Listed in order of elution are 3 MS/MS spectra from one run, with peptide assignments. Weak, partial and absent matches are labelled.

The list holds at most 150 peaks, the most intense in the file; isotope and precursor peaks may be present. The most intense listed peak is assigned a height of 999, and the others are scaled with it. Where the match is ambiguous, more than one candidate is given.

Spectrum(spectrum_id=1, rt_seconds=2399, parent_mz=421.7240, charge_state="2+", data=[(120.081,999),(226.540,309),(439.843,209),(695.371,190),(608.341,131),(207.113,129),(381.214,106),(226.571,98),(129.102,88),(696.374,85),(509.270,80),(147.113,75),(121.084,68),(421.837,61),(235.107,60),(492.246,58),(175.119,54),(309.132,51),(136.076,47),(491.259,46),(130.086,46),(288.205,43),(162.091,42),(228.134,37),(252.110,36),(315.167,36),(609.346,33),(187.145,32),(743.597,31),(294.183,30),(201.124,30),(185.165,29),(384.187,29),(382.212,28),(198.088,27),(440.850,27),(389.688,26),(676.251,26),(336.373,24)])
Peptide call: FSVQSFK
Certainty: 0.95
Source protein: 2-isopropylmalate synthase (FOMPIDRAFT_1025911, S8F006) | Observed mass: 841.433 Da
Ion assignments: immonium F 120.08 | y6 695.37 | y5 608.34 | a2 207.11 | y3 381.21 | y1-H2O 129.10 | y6 M+1 696.37 | y4 509.27 | y1 147.11 | immonium F M+1 121.08 | b2 235.11 | y4-NH3 492.25 | y4-H2O 491.26 | y1-NH3 130.09 | VQ internal 228.13 | SVQ internal 315.17 | y5 M+1 609.35 | y2 294.18

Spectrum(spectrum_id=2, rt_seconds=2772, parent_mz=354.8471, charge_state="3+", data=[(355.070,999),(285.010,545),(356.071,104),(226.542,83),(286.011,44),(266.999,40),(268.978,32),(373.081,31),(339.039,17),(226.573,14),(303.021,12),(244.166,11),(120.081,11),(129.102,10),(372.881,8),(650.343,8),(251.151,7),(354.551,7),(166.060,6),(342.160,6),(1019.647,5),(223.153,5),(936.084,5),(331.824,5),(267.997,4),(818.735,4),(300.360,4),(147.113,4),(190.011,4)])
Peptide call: unknown
Observed mass: 1061.519 Da

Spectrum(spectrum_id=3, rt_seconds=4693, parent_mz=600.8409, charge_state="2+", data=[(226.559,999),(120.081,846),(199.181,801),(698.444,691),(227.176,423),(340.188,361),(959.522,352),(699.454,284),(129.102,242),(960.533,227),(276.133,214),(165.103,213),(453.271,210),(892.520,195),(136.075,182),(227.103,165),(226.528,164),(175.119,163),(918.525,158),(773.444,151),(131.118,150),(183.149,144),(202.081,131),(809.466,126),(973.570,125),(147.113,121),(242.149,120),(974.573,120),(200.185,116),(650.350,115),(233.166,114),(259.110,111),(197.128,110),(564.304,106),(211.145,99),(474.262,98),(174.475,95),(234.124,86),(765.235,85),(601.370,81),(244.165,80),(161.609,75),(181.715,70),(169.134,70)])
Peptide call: LQWSLVGLER
Certainty: 0.80
Not ruled out: anything else 0.20
Observed mass: 1199.667 Da
Ion assignments: y8 959.52 | y8 M+1 960.53 | y1 175.12 | y7 773.44 | b2 242.15 | y4 474.26

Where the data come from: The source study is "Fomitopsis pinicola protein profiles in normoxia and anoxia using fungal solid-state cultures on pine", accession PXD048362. The origin of the sample is Fomitopsis pinicola. The proteins were cleaved with trypsin. Mass spectrometer used: Orbitrap Exploris 480.